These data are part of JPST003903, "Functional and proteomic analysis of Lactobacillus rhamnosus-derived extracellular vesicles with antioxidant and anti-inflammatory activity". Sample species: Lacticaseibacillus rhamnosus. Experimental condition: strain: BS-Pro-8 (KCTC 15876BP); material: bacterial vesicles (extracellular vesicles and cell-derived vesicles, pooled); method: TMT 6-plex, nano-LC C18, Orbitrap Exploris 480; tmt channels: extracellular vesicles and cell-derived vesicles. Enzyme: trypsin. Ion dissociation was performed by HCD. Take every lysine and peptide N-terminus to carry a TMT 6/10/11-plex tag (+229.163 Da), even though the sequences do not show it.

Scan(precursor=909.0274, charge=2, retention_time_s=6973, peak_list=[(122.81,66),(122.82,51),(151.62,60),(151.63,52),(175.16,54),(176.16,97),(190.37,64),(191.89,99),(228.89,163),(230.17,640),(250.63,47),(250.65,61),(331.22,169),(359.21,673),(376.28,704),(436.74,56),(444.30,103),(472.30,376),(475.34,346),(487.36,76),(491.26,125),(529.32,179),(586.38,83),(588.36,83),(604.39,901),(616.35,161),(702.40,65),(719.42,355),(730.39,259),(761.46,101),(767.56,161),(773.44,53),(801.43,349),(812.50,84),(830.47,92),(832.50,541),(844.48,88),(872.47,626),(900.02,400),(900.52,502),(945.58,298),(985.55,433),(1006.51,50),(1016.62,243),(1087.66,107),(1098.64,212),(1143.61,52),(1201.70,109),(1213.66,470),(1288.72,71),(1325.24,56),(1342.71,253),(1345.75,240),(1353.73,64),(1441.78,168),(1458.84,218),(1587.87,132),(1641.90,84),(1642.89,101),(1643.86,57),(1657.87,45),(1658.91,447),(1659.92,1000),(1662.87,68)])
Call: ELGSNAAILDEVK
Estimated confidence: 99%
Runners-up: none in contention
Modified residues: only the fixed ones | Formula: C74[13C]8H139N17[15N]2O26 | Mass error: +3.0 ppm | Matched intensity: 73% | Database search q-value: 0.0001 | Protein: Thioredoxin (BWR10_08385, A0A0E3CSG1) | Organism: Lacticaseibacillus rhamnosus | Neutral mass: 1816.040 Da | Residues the ladder does not order: none
What each peak is: 376.28 y1, 475.34 y2, 604.39 y3, 719.42 y4, 832.50 y5, 945.58 y6, 1016.62 y7, 1087.66 y8, 1201.70 y9, 1288.72 y10, 1345.75 y11, 1458.84 y12, 359.21 b1, 472.30 b2, 529.32 b3, 616.35 b4, 730.39 b5, 801.43 b6, 872.47 b7, 985.55 b8, 1098.64 b9, 1213.66 b10, 1342.71 b11, 1441.78 b12, 586.38 y3-H2O, 331.22 a1, 444.30 a2, 588.36 a4, 702.40 a5, 773.44 a6, 900.02 precursor-H2O(2+), 900.52 precursor-NH3(2+), 230.17 cleaved tag